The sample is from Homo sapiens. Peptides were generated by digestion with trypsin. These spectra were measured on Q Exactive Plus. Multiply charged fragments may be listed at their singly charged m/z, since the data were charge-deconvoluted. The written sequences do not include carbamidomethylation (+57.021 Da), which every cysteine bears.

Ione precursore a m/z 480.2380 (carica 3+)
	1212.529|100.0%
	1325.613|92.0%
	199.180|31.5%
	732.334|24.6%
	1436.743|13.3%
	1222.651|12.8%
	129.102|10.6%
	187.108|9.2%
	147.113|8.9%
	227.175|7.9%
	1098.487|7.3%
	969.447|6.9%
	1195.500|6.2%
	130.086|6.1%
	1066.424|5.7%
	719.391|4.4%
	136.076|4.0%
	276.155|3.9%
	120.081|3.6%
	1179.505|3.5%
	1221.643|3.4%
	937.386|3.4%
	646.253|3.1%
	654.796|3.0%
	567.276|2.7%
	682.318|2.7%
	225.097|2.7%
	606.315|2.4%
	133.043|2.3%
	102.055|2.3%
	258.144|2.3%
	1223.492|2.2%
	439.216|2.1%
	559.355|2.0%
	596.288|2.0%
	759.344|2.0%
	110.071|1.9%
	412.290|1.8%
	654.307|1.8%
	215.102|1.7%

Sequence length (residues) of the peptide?
Peptide length = 11 residues.

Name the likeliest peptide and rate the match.
ILNEMRDQYEK
Probability: 99%

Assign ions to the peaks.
{"102.055": "imm E", "129.102": "y1-H2O+", "130.086": "y1-NH3+", "136.076": "imm Y", "147.113": "y1+", "199.180": "a2+", "227.175": "b2+", "258.144": "y2-H2O+", "276.155": "y2+", "439.216": "y3+", "567.276": "y4+", "654.307": "y10-H2O++", "654.796": "y10-NH3++", "969.447": "y7+", "1098.487": "y8+", "1195.500": "y9-NH3+", "1212.529": "y9+", "1325.613": "y10+"}

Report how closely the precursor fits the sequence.
m/z (calc) = 480.2380; error = 0.0 ppm.

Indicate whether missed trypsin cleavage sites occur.
1, located after R6.

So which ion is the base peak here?
Assignment for m/z 1212.529: y9+, i.e. the last 9 residues (NEMRDQYEK), charge 1+.